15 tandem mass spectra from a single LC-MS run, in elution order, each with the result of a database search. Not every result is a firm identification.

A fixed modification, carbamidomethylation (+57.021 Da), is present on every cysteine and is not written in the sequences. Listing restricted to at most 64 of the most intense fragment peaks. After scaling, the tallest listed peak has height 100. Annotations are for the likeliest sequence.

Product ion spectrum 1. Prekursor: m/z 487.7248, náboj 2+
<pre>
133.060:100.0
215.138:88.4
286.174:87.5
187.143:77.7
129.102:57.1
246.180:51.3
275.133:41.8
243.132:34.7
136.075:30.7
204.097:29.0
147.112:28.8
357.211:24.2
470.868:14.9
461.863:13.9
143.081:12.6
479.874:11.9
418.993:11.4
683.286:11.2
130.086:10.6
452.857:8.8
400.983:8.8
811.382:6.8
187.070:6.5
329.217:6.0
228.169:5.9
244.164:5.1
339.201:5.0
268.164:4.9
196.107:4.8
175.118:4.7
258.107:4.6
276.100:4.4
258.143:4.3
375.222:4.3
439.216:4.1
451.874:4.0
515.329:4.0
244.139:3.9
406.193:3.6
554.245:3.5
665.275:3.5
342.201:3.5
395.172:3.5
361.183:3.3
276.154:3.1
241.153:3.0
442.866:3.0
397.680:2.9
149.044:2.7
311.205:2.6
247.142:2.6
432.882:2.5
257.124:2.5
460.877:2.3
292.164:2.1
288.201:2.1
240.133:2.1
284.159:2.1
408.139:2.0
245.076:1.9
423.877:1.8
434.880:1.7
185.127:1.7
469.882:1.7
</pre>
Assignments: 147.112 = y1, 276.154 = y2, 439.216 = y3, 554.245 = y4, 683.286 = y5, 811.382 = y6, 406.193 = y6 2+, 292.164 = b2, 129.102 = y1-H2O, 130.086 = y1-NH3, 258.143 = y2-H2O, 665.275 = y5-H2O, 397.680 = y6-NH3 2+, 136.075 = immonium Y
Likeliest peptide: YKEDYEK, 90%

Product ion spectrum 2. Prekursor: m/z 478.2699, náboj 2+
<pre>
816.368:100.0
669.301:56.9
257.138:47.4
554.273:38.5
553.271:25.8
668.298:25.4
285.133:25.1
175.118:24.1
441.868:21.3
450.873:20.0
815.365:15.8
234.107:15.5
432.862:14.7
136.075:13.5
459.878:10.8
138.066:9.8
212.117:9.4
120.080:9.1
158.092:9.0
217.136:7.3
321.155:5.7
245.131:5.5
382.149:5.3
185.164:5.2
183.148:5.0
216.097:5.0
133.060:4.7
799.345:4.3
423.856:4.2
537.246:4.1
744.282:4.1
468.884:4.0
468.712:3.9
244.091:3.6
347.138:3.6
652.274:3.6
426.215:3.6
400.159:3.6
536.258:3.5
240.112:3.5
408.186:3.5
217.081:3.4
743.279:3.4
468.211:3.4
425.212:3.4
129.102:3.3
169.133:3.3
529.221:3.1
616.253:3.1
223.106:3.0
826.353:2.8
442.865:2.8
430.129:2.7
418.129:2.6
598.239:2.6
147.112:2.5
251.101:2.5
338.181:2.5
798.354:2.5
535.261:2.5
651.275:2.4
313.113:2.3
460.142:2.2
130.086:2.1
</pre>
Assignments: 147.112 = y1, 129.102 = y1-H2O, 130.086 = y1-NH3, 245.131 = y4-H2O 2+, 185.164 = a2
Likeliest peptide: VIVHTQMK, 60%
Looks chimeric with: HFDQSYR/2 at m/z 476.72, with 175.118 = y1, 285.133 = b2, 338.181 = y2, 400.159 = b3, 425.212 = y3, 553.271 = y4, 668.298 = y5, 815.365 = y6

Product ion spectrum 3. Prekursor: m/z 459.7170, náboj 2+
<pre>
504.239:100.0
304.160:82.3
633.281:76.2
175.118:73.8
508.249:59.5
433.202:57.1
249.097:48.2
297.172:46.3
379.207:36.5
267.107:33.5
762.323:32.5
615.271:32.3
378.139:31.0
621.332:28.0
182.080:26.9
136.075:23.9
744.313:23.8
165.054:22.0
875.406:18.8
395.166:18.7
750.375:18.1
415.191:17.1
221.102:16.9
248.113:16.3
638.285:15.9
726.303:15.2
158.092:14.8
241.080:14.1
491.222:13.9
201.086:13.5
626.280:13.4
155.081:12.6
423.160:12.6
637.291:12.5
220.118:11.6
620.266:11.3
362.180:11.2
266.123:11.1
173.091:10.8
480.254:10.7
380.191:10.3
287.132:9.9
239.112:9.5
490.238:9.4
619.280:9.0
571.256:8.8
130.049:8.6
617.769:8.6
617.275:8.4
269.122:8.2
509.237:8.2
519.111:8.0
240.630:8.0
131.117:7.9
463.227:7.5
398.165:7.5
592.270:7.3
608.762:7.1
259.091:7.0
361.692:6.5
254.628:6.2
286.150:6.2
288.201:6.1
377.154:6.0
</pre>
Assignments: 175.118 = y1, 304.160 = y2, 433.202 = y3, 504.239 = y4, 633.281 = y5, 286.150 = b2, 415.191 = b3, 615.271 = b5, 744.313 = b6, 158.092 = y1-NH3, 287.132 = y2-NH3, 269.122 = b2-NH3, 398.165 = b3-NH3, 726.303 = b6-H2O
Likeliest peptide: EREAEER, 98%

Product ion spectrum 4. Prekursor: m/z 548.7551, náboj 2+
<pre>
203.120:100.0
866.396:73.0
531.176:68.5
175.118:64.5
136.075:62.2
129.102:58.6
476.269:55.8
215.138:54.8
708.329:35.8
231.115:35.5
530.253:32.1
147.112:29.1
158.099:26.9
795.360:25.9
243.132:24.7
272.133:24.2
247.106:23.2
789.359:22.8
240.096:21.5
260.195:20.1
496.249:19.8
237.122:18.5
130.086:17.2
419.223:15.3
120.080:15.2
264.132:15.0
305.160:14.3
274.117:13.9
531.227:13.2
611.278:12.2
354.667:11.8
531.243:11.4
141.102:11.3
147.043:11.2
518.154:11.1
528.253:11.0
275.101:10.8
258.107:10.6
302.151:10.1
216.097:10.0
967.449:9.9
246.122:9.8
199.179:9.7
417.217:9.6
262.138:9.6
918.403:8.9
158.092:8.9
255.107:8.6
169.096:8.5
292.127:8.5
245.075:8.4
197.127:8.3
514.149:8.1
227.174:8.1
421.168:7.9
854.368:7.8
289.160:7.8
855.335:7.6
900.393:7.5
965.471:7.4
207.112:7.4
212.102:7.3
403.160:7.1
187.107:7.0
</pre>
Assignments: 175.118 = y1, 496.249 = y4, 611.278 = y5, 708.329 = y6, 354.667 = y6 2+, 795.360 = y7, 866.396 = y8, 965.471 = y9, 231.115 = b2, 302.151 = b3, 158.092 = y1-NH3, 203.120 = a2, 136.075 = immonium Y
Likeliest peptide: MVASPDSYAR, 99%

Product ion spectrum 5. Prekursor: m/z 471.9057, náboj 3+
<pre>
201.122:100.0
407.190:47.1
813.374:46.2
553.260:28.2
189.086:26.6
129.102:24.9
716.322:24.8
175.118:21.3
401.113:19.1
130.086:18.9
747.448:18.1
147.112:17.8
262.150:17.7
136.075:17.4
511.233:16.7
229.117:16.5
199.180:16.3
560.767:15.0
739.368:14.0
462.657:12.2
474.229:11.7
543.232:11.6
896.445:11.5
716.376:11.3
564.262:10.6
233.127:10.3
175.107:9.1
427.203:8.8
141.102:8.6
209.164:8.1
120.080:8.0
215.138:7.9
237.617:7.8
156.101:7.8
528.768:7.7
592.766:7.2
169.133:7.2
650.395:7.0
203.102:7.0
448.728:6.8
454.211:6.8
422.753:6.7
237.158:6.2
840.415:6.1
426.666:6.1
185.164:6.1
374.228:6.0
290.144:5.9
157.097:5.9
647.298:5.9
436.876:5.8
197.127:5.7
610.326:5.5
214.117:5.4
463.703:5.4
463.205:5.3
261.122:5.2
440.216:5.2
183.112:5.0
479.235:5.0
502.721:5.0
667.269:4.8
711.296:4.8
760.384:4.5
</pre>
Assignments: 175.118 = y1, 262.150 = y2, 474.229 = y4, 237.617 = y4 2+, 896.445 = y8, 448.728 = y8 2+, 440.216 = y8-NH3 2+, 215.138 = a2
Likeliest peptide: LEM[+15.9949]KPPDIPDSR, 90%

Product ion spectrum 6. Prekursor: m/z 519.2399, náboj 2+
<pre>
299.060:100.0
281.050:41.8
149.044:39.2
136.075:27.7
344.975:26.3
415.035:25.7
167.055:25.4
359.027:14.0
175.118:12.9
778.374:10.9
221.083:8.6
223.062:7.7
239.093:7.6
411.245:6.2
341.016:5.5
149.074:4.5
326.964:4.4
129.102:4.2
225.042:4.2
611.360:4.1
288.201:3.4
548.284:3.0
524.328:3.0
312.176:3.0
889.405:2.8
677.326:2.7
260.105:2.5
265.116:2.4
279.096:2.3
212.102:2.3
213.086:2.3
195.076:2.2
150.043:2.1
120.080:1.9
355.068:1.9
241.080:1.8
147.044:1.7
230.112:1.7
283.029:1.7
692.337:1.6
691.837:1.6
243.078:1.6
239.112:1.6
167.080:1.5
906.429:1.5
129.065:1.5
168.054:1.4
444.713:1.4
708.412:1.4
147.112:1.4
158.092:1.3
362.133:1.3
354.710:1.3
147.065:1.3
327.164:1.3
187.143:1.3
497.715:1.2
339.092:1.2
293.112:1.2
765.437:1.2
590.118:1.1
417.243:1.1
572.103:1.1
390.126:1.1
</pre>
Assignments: 175.118 = y1, 288.201 = y2, 417.243 = y3, 548.284 = y4, 677.326 = y5, 778.374 = y6, 906.429 = y7, 260.105 = b2, 158.092 = y1-NH3, 889.405 = y7-NH3, 444.713 = y7-H2O 2+, 243.078 = b2-NH3
Likeliest peptide: MQTEMELR, 90%

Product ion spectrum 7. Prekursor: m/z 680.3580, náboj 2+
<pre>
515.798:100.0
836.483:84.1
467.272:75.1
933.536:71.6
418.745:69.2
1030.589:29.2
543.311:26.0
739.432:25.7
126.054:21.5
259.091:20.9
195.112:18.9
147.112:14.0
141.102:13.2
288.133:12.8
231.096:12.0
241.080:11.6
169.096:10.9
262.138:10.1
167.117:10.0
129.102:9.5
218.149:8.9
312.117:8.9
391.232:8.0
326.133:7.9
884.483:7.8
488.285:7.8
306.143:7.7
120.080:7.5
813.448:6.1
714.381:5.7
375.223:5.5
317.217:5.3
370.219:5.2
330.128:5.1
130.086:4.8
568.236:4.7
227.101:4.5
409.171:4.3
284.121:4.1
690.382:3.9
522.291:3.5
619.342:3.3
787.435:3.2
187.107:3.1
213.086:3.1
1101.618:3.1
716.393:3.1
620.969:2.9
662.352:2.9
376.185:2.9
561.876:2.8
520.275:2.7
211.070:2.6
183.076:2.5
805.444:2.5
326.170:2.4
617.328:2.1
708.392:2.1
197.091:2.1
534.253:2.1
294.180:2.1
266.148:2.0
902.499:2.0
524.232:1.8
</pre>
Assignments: 147.112 = y1, 218.149 = y2, 317.217 = y3, 543.311 = y5, 739.432 = y7, 370.219 = y7 2+, 836.483 = y8, 418.745 = y8 2+, 933.536 = y9, 467.272 = y9 2+, 1030.589 = y10, 515.798 = y10 2+, 1101.618 = y11, 259.091 = b2, 330.128 = b3, 524.232 = b5, 129.102 = y1-H2O, 130.086 = y1-NH3, 241.080 = b2-H2O, 312.117 = b3-H2O, 409.171 = b4-H2O, 231.096 = a2, 141.102 = int AP-CO, 167.117 = int PP-CO, 169.096 = int AP, 195.112 = int PP, 227.101 = int PE, 266.148 = int APP, 294.180 = int PPV, 326.170 = int VPE, 391.232 = int PPPV, 488.285 = int PPPPV, 520.275 = int PPVPE, 522.291 = int PVPEV, 617.328 = int PPPVPE, 619.342 = int PPVPEV
Likeliest peptide: EEAPPPPVPEVAK, 99%

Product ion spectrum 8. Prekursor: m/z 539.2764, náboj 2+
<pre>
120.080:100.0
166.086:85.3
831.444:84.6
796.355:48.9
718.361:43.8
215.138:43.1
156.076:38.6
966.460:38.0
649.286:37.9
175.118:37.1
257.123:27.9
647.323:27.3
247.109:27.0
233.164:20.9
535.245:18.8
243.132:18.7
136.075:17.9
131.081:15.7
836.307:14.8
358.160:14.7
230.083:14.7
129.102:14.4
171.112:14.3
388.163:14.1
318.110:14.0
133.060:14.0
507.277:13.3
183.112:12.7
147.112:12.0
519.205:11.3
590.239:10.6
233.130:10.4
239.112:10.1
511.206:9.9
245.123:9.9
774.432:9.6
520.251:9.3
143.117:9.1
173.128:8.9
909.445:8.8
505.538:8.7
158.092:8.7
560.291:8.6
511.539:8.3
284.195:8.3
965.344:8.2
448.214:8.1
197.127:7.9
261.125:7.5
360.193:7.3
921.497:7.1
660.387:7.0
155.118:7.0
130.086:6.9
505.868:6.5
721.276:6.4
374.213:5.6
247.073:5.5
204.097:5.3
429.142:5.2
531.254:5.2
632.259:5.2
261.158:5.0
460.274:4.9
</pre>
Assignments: 175.118 = y1, 374.213 = y3, 560.291 = y4, 647.323 = y5, 718.361 = y6, 831.444 = y7, 247.109 = b2, 360.193 = b3, 158.092 = y1-NH3, 183.112 = b2-CH4SO, 507.277 = p-CH4SO 2+
Likeliest peptide: VM[+15.9949]LASWAQR, 99%
Looks chimeric with: IGLFNSSADR/2 at m/z 540.27, with 171.112 = b2, 284.195 = b3, 448.214 = y4, 535.245 = y5, 649.286 = y6, 796.355 = y7, 909.445 = y8, 966.460 = y9

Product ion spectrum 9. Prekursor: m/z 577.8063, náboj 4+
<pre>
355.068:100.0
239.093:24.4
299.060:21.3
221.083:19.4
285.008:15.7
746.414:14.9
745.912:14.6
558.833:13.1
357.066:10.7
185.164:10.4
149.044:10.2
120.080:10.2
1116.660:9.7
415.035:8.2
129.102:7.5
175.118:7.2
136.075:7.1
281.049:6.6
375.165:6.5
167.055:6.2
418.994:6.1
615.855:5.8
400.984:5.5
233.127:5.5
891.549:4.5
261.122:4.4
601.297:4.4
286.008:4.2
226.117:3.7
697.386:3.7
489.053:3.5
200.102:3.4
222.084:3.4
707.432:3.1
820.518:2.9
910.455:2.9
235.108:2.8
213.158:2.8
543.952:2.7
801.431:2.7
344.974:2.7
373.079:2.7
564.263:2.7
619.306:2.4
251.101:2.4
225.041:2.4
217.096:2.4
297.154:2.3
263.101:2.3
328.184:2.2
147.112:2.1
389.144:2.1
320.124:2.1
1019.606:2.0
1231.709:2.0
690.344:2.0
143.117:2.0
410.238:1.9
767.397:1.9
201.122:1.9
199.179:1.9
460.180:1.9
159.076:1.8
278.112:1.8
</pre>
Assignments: 175.118 = y1, 707.432 = y6, 820.518 = y7, 891.549 = y8, 1019.606 = y9, 1116.660 = y10, 558.833 = y10 2+, 615.855 = y11 2+, 697.386 = y12 2+, 745.912 = y13 2+, 213.158 = b2, 328.184 = b3, 619.306 = b6, 690.344 = b7, 801.431 = y14-NH3 2+, 601.297 = b6-H2O, 185.164 = a2, 297.154 = int AQP, 320.124 = int DFG, 375.165 = int PYN, 410.238 = int PQAL, 120.080 = immonium F, 136.075 = immonium Y, 746.414 = y13 2+ iso1
Likeliest peptide: IVDFGSAQPYNPQALKPLGHR, 99%

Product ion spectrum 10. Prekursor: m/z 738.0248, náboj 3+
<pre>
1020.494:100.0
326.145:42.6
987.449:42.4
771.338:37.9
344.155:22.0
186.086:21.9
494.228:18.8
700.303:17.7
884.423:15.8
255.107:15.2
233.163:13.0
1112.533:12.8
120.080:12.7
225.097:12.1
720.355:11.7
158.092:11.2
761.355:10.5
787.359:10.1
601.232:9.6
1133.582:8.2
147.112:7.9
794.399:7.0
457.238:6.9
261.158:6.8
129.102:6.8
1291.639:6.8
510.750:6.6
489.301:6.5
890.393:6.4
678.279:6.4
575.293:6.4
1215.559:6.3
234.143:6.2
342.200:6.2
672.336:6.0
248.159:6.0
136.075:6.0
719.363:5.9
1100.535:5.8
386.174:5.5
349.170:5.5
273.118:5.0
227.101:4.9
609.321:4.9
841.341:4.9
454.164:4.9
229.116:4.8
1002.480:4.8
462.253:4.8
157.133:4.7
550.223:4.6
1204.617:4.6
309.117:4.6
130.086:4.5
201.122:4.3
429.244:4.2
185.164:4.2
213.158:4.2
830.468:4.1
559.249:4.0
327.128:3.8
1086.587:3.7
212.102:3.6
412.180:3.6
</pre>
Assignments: 147.112 = y1, 575.293 = y4, 761.355 = y6, 890.393 = y7, 987.449 = y8, 494.228 = y8 2+, 1100.535 = y9, 1215.559 = y10, 225.097 = b2, 454.164 = b4, 601.232 = b5, 700.303 = b6, 771.338 = b7, 386.174 = b7 2+, 884.423 = b8, 1112.533 = b10, 129.102 = y1-H2O, 130.086 = y1-NH3, 344.155 = y5-NH3 2+, 342.200 = int ILD, 550.223 = int PEGEH, 678.279 = int PEGEHQ, 120.080 = immonium F, 136.075 = immonium Y
Likeliest peptide: SHNDFVAILDLPEGEHQYK, 99%

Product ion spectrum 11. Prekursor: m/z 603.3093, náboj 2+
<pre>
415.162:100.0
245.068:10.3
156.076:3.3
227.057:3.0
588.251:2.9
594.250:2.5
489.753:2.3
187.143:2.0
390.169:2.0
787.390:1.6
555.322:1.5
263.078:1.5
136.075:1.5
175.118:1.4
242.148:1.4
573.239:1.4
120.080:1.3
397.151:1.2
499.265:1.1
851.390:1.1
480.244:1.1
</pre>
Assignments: 175.118 = y1, 851.390 = y7, 242.148 = b3, 787.390 = y7-CH4SO
Likeliest peptide: AGLLGTLEEM[+15.9949]R, 90%

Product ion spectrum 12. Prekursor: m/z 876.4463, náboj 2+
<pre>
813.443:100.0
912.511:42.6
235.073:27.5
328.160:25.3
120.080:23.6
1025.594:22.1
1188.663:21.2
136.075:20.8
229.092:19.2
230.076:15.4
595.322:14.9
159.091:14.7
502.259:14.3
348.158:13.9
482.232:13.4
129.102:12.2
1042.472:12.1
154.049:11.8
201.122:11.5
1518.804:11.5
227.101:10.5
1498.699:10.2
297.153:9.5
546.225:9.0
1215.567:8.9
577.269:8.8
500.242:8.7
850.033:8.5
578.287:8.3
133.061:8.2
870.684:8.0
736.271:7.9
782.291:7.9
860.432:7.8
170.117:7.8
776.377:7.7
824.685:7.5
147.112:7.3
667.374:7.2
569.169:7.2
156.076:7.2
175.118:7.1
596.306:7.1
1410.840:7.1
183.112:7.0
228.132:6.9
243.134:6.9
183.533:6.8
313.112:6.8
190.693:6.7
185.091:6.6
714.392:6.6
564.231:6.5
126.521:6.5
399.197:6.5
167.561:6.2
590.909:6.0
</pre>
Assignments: 175.118 = y1, 502.259 = y4, 813.443 = y7, 912.511 = y8, 1025.594 = y9, 1188.663 = y10, 235.073 = b2, 348.158 = b3, 564.231 = b5, 546.225 = b5-H2O, 776.377 = b7-CH4SO, 136.075 = immonium Y
Likeliest peptide: SM[+15.9949]LSEYIVPLTPETR, 99%

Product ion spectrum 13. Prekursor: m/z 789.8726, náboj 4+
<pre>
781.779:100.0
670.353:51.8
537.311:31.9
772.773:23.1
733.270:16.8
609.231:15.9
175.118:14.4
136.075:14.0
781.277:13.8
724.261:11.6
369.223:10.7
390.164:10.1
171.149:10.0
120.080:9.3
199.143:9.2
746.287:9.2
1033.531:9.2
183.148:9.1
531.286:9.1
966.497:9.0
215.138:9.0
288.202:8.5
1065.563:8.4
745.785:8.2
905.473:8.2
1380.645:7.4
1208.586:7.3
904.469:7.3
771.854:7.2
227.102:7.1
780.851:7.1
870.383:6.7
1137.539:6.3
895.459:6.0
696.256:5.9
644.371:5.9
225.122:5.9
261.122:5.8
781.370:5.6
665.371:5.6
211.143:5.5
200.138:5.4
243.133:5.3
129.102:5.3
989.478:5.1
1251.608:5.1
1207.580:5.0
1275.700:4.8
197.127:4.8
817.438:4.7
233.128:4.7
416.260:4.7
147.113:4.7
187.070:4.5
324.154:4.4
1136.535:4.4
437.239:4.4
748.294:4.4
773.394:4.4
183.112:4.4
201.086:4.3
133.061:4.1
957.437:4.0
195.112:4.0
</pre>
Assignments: 175.118 = y1, 369.223 = y3, 537.311 = y5, 665.371 = y6, 895.459 = y8, 966.497 = y9, 1065.563 = y10, 1275.700 = y12, 136.075 = immonium Y
Likeliest peptide: VSAENEYGVGEPYEMPEPIVATEQPAPPR, 90%

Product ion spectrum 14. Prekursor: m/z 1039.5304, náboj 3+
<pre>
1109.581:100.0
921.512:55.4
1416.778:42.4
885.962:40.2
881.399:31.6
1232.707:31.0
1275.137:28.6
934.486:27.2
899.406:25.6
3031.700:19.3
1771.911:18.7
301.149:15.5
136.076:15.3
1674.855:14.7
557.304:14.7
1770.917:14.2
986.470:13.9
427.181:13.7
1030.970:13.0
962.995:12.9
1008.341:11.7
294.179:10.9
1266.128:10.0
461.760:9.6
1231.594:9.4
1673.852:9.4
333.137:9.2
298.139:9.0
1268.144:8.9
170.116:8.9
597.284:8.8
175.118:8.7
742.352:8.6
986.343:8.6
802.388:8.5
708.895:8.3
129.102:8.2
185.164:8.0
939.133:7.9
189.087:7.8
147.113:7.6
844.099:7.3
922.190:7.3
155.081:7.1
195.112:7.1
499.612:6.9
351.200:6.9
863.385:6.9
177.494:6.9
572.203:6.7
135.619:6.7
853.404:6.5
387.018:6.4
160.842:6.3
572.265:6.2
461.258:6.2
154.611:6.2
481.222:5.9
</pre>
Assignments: 175.118 = y1, 557.304 = y5, 921.512 = y9, 461.258 = y9 2+, 1232.707 = y12, 1416.778 = y14, 708.895 = y14 2+, 1673.852 = y16, 1770.917 = y17, 885.962 = y17 2+, 934.486 = y18 2+, 962.995 = y19 2+, 1109.581 = y22 2+, 899.406 = b10, 881.399 = b10-H2O, 1231.594 = b14-H2O, 155.081 = int GP, 195.112 = int PP, 294.179 = int PPV, 298.139 = int PEA, 351.200 = int PPVG, 427.181 = int PEAE, 597.284 = int PEAEGL, 1674.855 = y16 iso1, 1771.911 = y17 iso1
Likeliest peptide: GSGTPEAEGLPPVGPPPCPSPTLPGPLPTPSR, 90%

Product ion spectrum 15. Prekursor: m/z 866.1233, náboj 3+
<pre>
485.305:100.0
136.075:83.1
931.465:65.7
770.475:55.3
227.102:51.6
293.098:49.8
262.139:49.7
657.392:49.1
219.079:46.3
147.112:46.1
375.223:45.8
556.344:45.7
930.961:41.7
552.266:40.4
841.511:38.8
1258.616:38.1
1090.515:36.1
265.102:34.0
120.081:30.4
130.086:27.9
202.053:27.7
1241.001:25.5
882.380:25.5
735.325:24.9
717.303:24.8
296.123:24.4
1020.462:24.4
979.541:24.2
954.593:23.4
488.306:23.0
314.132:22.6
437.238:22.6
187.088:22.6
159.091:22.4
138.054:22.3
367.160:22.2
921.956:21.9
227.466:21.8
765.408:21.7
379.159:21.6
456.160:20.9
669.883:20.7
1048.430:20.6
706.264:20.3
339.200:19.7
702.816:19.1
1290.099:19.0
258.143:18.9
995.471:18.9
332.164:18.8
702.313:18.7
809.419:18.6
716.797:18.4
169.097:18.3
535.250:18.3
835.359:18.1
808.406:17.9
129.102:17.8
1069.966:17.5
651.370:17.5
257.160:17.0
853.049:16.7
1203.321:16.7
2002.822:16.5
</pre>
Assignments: 147.112 = y1, 485.305 = y4, 556.344 = y5, 657.392 = y6, 770.475 = y7, 841.511 = y8, 954.593 = y9, 669.883 = y13 2+, 835.359 = b8, 1090.515 = b11, 1258.616 = b13, 129.102 = y1-H2O, 130.086 = y1-NH3, 257.160 = y2-H2O, 258.143 = y2-NH3, 296.123 = int PES-H2O, 314.132 = int PES, 339.200 = int PIQ, 120.081 = immonium F
Likeliest peptide: GPTAFTEMLAAPAPESALAITAPIQK, 90%

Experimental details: Taxon: Mus musculus. Conditions of this sample: strain: C57BL/6J; material: quadriceps muscle; extract: multiplexed kinase inhibitor bead enrichment. Enzyme used for proteolysis: trypsin. Spectra from Q Exactive HF, fragmentation method HCD.